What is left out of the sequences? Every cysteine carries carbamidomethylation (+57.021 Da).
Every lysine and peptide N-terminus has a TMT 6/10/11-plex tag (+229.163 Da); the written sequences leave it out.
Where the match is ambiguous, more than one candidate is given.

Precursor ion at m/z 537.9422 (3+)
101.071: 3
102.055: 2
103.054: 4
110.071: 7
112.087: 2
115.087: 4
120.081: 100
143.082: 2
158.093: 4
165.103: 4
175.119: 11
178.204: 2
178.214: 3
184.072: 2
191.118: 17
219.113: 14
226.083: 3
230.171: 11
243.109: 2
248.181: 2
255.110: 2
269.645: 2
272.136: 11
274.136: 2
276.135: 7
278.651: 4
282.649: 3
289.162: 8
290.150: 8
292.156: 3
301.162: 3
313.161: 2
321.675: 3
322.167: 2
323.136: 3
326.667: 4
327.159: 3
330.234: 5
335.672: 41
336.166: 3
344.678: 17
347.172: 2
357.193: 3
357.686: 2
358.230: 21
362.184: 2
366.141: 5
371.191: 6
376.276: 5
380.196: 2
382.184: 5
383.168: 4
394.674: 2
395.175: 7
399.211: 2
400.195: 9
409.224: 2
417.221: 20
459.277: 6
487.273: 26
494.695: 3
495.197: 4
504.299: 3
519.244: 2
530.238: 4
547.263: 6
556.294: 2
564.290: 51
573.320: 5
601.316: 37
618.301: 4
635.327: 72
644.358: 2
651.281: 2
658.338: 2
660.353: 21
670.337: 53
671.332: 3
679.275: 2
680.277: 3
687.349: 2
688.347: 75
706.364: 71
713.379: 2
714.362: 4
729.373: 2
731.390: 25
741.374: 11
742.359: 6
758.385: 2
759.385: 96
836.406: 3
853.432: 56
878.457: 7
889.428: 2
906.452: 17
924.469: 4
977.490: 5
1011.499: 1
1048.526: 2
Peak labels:
* 175.119 = y1
* 289.162 = y2
* 417.221 = y3
* 564.290 = y4
* 282.649 = y4(2+)
* 635.327 = y5
* 706.364 = y6
* 853.432 = y7
* 924.469 = y8
* 1011.499 = y9
* 358.230 = b1
* 487.273 = b2
* 601.316 = b3
* 688.347 = b4
* 759.385 = b5
* 906.452 = b6
* 977.490 = b7
* 1048.526 = b8
* 158.093 = y1-NH3
* 272.136 = y2-NH3
* 399.211 = y3-H2O
* 400.195 = y3-NH3
* 547.263 = y4-NH3
* 274.136 = y4-NH3(2+)
* 618.301 = y5-NH3
* 836.406 = y7-NH3
* 670.337 = b4-H2O
* 741.374 = b5-H2O
* 742.359 = b5-NH3
* 889.428 = b6-NH3
* 330.234 = a1
* 459.277 = a2
* 573.320 = a3
* 660.353 = a4
* 731.390 = a5
* 878.457 = a6
* 115.087 = AA-CO internal
* 143.082 = AA internal
* 191.118 = AF-CO internal
* 219.113 = AF internal
* 243.109 = QN internal
* 276.135 = FQ internal
* 290.150 = AFA internal
* 347.172 = AFQ internal
* 101.071 = Q immonium
* 102.055 = E immonium
* 112.087 = R-NH3 immonium
* 120.081 = F immonium
* 230.171 = intact tag
Candidates:
* QENSAFAAFQNR	0.99
Modifications: only the fixed ones
Formula: C67[13C]4H107N20[15N]O22
Precursor error: +2.7 ppm
Explained intensity: 82%
Backbone bonds with an ion: 11 of 11
Protein match: Complement C3 (C3, A0ABI8ASK7)
Location: 1062-1073
Observed mass: 1610.805 Da
Stretches of unproven order: none

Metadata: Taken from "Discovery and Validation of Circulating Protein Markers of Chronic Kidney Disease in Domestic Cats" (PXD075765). The biological source of the sample is Felis catus. The study sought serum protein biomarkers for early detection of chronic kidney disease in domestic cats. Serum from cats with chronic kidney disease and healthy control cats was profiled by shotgun proteomics in two independent cohorts. Digestion was done with trypsin. Instrument for these spectra: Orbitrap Fusion Lumos.